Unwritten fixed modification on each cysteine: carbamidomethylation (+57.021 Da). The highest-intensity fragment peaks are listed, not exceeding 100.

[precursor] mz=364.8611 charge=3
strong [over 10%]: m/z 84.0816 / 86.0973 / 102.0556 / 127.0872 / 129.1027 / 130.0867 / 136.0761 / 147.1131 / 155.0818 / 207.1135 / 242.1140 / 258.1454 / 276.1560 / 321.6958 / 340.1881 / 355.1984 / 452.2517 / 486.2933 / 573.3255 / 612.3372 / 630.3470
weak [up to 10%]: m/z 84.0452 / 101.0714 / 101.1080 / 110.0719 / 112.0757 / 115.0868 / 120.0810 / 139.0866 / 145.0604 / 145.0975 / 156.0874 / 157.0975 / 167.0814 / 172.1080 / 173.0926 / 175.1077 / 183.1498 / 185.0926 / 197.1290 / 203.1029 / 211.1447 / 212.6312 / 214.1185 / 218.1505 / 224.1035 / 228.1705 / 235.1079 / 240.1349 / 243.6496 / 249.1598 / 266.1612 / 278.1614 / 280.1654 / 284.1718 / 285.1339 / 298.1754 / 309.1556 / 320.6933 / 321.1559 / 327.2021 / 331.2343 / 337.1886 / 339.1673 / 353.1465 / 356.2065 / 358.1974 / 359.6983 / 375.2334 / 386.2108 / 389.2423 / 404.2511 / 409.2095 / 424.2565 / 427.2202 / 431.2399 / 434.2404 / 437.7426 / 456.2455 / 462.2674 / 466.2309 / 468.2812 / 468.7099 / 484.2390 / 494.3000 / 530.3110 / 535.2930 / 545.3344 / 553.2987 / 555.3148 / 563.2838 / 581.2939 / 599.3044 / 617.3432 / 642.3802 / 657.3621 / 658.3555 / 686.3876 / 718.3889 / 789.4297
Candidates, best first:
- TTTATSVFHK: 99%
Elemental formula: C48H77N13O16
Calculated mass: 1091.5611 Da
Matched intensity: 29%
Bonds covered: 8 of 9
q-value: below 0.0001
Protein's organism: Mus musculus
Precursor neutral mass: 1091.561 Da
Explained peaks:
- Imm-K-NH3, 84.0816
- Imm-K, 101.1080
- Imm-H, 110.0719
- Imm-F, 120.0810
- y1-H2O, 129.1027
- y1-NH3, 130.0867
- y1, 147.1131
- a2, 175.1077
- b2-H2O, 185.0926
- b2, 203.1029
- y2-H2O, 266.1612
- a3, 276.1560
- y2, 284.1718
- y6++, 359.6983
- y7-H2O++, 386.2108
- y3, 431.2399
- y4, 530.3110
- y5, 617.3432
- y6, 718.3889
- y7, 789.4297

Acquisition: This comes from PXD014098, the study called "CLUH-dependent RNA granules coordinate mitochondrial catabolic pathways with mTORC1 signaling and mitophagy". Organism: Mus musculus. The sample: material: primary hepatocytes; genotype: liver-specific Cluh knockout. The proteins were cleaved with trypsin. MS2 spectra: HCD, acquired on Q Exactive.